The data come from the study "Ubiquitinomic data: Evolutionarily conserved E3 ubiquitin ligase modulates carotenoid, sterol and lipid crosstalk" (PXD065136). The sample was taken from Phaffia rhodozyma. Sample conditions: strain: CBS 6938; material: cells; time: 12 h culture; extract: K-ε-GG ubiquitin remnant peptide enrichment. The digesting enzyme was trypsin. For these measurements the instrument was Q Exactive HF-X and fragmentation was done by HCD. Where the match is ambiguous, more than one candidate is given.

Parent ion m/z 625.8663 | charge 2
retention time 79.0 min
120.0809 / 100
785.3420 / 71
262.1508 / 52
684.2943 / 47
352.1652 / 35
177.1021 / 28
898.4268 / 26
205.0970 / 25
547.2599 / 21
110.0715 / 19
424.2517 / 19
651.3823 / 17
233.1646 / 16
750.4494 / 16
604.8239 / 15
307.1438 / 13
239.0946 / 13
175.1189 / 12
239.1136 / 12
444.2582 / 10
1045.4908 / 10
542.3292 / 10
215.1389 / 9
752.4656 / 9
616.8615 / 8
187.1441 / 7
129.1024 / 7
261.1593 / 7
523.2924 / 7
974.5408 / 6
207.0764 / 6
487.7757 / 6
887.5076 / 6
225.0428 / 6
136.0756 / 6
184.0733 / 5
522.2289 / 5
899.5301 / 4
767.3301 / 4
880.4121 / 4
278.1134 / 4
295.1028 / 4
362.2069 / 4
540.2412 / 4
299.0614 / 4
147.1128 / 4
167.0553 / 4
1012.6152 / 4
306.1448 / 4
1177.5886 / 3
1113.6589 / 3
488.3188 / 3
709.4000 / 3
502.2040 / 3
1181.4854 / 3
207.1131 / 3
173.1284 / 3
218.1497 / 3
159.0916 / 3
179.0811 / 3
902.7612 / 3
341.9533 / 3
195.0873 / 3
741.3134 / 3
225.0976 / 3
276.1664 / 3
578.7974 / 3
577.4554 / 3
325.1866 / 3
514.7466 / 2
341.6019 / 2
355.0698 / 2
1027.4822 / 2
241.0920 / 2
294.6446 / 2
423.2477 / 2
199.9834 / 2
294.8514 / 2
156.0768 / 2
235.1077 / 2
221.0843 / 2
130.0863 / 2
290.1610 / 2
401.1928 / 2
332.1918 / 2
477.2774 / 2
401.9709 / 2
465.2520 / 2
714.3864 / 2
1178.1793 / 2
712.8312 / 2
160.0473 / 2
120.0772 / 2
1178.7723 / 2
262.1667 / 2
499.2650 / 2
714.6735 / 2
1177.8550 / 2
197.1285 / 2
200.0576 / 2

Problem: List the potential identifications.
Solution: HTLFPLPLNAK, secure, 99%

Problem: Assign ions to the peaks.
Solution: {"120.0809": "Imm-F", "110.0715": "Imm-H", "239.1136": "b2", "542.3292": "y5", "752.4656": "y7", "616.8615": "precursor-18^2+", "129.1024": "y1-18", "899.5301": "y8", "362.2069": "internal TLF", "147.1128": "y1", "1012.6152": "y9", "1113.6589": "y10", "709.4000": "b6", "218.1497": "y2", "325.1866": "internal PLN", "130.0863": "y1-17", "332.1918": "y3", "499.2650": "b4"}
Apparently also in the isolation window: GFFLTGSYDSR, charge 2, m/z 625.30; its peaks: y1 175.1189, b2 205.0970, y2 262.1508, b3 352.1652, b4 465.2520, y4 540.2412, y6 684.2943, y7 785.3420, y8 898.4268, y9 1045.4908